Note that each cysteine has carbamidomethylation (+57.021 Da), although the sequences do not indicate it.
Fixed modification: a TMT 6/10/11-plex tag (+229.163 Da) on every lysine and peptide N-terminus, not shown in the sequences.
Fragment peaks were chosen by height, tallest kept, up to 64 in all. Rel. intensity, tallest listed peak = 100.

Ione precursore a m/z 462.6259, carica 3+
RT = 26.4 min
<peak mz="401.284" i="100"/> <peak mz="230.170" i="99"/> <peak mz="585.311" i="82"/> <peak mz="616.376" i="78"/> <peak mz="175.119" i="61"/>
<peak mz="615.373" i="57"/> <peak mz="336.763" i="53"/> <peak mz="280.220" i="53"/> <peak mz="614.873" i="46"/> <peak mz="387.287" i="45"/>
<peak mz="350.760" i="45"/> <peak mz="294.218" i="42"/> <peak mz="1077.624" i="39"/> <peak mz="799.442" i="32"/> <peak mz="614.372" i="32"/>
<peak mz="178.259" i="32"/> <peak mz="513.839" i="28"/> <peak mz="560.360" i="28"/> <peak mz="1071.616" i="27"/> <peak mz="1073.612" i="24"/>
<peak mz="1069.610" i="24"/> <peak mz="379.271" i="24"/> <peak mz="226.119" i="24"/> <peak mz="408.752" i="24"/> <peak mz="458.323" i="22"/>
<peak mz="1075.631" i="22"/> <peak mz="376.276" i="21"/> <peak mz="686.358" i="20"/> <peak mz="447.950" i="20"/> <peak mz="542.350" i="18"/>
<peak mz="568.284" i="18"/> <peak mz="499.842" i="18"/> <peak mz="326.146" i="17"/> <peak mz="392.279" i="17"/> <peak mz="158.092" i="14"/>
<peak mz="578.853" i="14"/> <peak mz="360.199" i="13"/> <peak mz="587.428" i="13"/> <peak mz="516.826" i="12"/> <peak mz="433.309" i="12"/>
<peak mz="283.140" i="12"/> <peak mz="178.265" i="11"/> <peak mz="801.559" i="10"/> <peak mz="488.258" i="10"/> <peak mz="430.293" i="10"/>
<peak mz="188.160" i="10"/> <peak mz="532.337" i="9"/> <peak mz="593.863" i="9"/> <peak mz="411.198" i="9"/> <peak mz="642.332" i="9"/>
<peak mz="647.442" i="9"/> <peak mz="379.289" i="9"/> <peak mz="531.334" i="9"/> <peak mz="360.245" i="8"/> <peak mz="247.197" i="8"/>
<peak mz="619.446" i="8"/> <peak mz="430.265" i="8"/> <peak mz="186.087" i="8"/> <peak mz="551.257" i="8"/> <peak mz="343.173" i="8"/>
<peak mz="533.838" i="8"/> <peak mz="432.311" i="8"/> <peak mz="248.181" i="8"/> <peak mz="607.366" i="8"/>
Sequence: KLTPQGQR, 99%
Theoretical neutral mass: 1384.8556 Da
Intensity explained: 42%
Bonds covered: 7 of 7
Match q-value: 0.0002
Taxon: Cricetulus griseus
Observed mass: 1384.856 Da
Residues the ladder does not order: none
Fragment ions: b3(2+) = 401.28 | intact tag = 230.17 | y5 = 585.31 | y1 = 175.12 | b2(2+) = 350.76 | b1(2+) = 294.22 | y7 = 799.44 | b5(2+) = 513.84 | y6 = 686.36 | b6(2+) = 542.35 | y5-NH3 = 568.28 | b3-H2O(2+) = 392.28 | y1-NH3 = 158.09 | y3 = 360.20 | b1 = 587.43 | internal PQG = 283.14 | b3 = 801.56 | y4 = 488.26 | internal PQGQ = 411.20 | y3-NH3 = 343.17 | b6-NH3(2+) = 533.84

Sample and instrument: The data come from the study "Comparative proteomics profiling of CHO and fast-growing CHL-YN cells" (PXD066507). This sample is of Cricetulus griseus origin. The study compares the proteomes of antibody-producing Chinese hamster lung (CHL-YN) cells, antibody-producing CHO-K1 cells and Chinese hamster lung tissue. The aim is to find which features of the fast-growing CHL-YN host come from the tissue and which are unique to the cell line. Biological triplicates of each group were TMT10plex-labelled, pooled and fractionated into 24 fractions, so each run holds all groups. Conditions of this sample: tmt channels: CHO-K1-IgG cells, CHL-YN-IgG cells, lung tissue (triplicates); fraction: 12. The proteins were cleaved with trypsin. Precursors were fragmented using HCD; instrument: Orbitrap Fusion Lumos.